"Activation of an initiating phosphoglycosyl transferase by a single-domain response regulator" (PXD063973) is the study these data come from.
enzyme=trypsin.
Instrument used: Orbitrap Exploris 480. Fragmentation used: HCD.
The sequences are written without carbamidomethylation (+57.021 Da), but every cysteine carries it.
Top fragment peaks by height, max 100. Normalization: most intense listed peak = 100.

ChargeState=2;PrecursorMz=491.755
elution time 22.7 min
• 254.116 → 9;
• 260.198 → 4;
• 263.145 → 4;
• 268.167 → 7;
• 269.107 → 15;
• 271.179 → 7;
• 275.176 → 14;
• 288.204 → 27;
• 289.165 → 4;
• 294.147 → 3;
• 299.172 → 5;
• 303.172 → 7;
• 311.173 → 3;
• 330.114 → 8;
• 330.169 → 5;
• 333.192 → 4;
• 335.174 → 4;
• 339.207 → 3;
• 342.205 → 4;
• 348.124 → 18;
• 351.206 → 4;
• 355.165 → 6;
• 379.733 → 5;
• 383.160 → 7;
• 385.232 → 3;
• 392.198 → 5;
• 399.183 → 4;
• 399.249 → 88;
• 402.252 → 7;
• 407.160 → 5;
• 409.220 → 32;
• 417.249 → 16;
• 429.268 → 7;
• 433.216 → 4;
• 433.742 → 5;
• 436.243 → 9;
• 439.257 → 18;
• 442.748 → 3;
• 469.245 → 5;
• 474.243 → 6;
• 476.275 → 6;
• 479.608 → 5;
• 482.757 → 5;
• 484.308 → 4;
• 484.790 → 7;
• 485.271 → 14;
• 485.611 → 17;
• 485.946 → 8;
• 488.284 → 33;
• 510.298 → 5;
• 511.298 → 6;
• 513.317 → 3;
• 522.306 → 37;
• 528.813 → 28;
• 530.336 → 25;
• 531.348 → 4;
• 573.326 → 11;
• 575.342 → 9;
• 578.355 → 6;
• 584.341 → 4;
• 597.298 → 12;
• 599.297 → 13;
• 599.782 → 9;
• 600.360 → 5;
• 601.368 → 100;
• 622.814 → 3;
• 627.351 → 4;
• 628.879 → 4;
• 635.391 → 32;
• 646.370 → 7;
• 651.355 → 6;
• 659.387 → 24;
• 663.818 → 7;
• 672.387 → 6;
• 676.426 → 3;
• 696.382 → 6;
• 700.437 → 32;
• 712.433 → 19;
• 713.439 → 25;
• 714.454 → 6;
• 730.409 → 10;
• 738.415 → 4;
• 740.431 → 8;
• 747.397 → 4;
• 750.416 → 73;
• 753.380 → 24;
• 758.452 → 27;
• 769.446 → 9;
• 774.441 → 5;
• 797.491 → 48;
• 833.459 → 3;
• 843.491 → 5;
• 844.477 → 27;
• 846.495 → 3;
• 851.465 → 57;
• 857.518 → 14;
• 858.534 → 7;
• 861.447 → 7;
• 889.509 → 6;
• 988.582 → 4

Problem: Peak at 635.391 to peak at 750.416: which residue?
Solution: The gap comes to 115.025. The residue that fits is aspartate (D), residue mass 115.027.

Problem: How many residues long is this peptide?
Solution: 8 amino acid residues.

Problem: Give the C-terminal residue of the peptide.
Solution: That is arginine (R).

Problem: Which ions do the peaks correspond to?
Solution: 409.220 y3 | 522.306 y4 | 635.391 y5 | 750.416 y6 | 851.465 y7 | 348.124 b3 | 392.198 y3-17 | 833.459 y7-18 | 330.114 b3-18 | 482.757 precursor-18^2 | 330.169 internal TDL | 342.205 internal DLL

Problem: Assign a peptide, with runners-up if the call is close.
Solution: MTDLLYAR (0.99)

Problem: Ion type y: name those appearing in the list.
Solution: y3, y4, y5, y6 and y7.

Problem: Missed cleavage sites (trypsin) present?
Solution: None were missed.